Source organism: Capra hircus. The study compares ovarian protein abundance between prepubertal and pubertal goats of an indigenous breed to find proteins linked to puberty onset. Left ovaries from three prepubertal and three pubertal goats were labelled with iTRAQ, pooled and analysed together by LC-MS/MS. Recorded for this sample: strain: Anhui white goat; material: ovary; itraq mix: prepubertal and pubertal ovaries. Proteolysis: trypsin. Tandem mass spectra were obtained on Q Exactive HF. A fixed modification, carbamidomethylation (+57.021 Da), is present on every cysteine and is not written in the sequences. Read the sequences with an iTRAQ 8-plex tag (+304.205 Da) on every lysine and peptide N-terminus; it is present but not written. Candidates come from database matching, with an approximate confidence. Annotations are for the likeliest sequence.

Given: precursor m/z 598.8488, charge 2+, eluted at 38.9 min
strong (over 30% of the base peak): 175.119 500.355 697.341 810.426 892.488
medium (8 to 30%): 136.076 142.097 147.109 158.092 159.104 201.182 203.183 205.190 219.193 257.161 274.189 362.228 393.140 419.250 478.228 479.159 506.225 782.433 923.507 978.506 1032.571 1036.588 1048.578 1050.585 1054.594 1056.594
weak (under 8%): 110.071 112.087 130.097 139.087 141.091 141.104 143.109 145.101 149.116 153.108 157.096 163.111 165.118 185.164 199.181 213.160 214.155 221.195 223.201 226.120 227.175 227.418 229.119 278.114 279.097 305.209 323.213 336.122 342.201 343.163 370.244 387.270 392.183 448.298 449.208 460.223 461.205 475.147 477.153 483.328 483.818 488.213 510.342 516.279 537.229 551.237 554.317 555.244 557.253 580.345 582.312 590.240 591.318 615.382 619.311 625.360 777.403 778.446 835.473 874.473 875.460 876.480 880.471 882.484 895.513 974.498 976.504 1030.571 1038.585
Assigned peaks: 175.119 is y1 | 274.189 is y2 | 387.270 is y3 | 500.355 is y4 | 615.382 is y5 | 778.446 is y6 | 835.473 is y7 | 362.228 is b1 | 419.250 is b2 | 582.312 is b3 | 697.341 is b4 | 810.426 is b5 | 923.507 is b6 | 158.092 is y1-NH3 | 257.161 is y2-NH3 | 370.244 is y3-NH3 | 483.328 is y4-NH3 | 554.317 is a3 | 782.433 is a5 | 895.513 is a6 | 185.164 is LV-CO internal | 199.181 is LL-CO internal | 213.160 is LV internal | 227.175 is LL internal | 229.119 is DL internal | 279.097 is YD internal | 342.201 is DLL internal | 392.183 is YDL internal | 112.087 is imm. R-NH3 | 136.076 is imm. Y | 305.209 is intact tag
Interpretation: GGYDLLVR (very strong, 99%)
Elemental formula: C47[13C]7H89N14[15N]O15 | Calculated mass: 1195.6868 Da | Intensity explained: 48% | Observed mass: 1195.683 Da | Order not shown by the fragments: none